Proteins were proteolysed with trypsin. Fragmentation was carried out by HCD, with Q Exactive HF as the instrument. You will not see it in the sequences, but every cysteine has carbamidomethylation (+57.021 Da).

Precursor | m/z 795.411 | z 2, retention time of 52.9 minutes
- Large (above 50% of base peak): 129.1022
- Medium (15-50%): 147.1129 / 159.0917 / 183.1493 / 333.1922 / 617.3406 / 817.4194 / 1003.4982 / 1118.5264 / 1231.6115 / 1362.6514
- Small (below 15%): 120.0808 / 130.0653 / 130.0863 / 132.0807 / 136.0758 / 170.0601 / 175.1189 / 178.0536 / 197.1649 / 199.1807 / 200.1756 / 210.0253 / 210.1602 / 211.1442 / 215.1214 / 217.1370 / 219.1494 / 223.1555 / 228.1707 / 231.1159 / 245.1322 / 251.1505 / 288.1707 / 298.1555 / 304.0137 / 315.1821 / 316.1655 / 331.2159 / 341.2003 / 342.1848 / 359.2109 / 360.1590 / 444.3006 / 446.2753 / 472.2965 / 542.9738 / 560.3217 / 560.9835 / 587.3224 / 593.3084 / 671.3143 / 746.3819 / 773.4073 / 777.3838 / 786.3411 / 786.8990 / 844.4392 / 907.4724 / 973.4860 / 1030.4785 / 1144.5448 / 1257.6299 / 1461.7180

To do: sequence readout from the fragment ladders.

The neutral mass calculated from the precursor m/z 795.411 and charge 2+ is 1588.807 Da.

y series read C-terminus first; origin at water plus a proton (19.018):
y1 147.1129: +128.0951 = K
y2 333.1922: +186.0793 = W
y3 446.2753: +113.0831 = L/I
y4 560.3217: +114.0464 = N
y5 617.3406: +57.0189 = G
y6 746.3819: +129.0413 = E
y7 817.4194: +71.0375 = A
y8 1003.4982: +186.0788 = W
y9 1118.5264: +115.0282 = D
y10 1231.6115: +113.0851 = L/I
y11 1362.6514: +131.0399 = M
y12 1461.7180: +99.0666 = V
From the last y ion to the whole peptide (MH+): 128.10 = K

b series read N-terminus first; origin at a proton (1.007):
b2 228.1707: +227.1634 = perhaps K + V (order unknown)
b3 359.2109: +131.0402 = M
b4 472.2965: +113.0856 = L/I
b5 587.3224: +115.0259 = D
b6 773.4073: +186.0849 = W
b7 844.4392: +71.0319 = A
b8 973.4860: +129.0468 = E
b10 1144.5448: +171.0588 = perhaps G + N (order unknown)
b11 1257.6299: +113.0851 = L/I
Gap between the last b ion and the whole peptide (MH+, less water): 314.17 = perhaps K + W (order unknown)

The assignment is KVMLDWAEGNLWK, and calculation gives its mass as 1588.807 Da. Telling L from I takes more than these masses.

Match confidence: near certain, 99%
Fragment annotation:
129.1022  y1-H2O
130.0863  y1-NH3
147.1129  y1
159.0917  W immonium
200.1756  a2
210.1602  b2-H2O
211.1442  b2-NH3
217.1370  int. ML-CO
228.1707  b2
231.1159  int. VM
245.1322  int. ML
315.1821  y2-H2O
316.1655  y2-NH3
331.2159  a3
333.1922  y2
341.2003  b3-H2O
342.1848  b3-NH3
359.2109  b3
360.1590  int. MLD
444.3006  a4
446.2753  y3
472.2965  b4
560.3217  y4
587.3224  b5
617.3406  y5
746.3819  y6
773.4073  b6
786.8990  prec-NH3^2
817.4194  y7
844.4392  b7
973.4860  b8
1003.4982  y8
1118.5264  y9
1144.5448  b10
1231.6115  y10
1257.6299  b11
1362.6514  y11
1461.7180  y12